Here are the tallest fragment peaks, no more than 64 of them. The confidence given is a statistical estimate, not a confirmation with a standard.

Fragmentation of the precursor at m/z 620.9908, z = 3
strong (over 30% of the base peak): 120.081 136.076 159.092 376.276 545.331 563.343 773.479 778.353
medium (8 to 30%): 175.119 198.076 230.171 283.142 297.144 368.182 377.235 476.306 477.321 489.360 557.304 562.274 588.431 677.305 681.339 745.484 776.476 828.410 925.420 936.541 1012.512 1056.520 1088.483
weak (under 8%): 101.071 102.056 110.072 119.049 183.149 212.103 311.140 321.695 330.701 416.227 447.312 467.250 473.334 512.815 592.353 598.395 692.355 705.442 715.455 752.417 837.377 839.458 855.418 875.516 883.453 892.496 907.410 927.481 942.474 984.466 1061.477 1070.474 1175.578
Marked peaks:
y1: 175.119
y4: 562.274
y5: 677.305
y6: 778.353
y7: 925.420
y8: 1088.483
b1: 377.235
b2: 476.306
b3: 563.343
b5: 773.479
b6: 936.541
y7-H2O: 907.410
y8-H2O: 1070.474
b3-H2O: 545.331
a5: 745.484
internal YF-CO: 283.142
internal YF: 311.140
Imm-F: 120.081
Imm-Y: 136.076
intact tag: 230.171
Matches:
* [+229.1629]-FVSPIYFTDC[+57.0215]NLR | near certain
Modifications: a TMT 6/10/11-plex tag on the N-terminus and carbamidomethylation on C10 | Molecular formula: C83[13C]4H130N19[15N]O23S | Precursor mass error: +3.4 ppm | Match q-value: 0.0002 | Taxon: Rattus norvegicus | Measured neutral mass: 1859.951 Da

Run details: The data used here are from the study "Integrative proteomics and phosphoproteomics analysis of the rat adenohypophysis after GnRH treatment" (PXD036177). The sample comes from Rattus norvegicus. Sample conditions: material: adenohypophysis; multiplexed conditions: negative control and GnRH (gonadorelin) treated. The protein sample was treated with trypsin for digestion. Peptides were fragmented with HCD and the spectra were recorded on Q Exactive HF.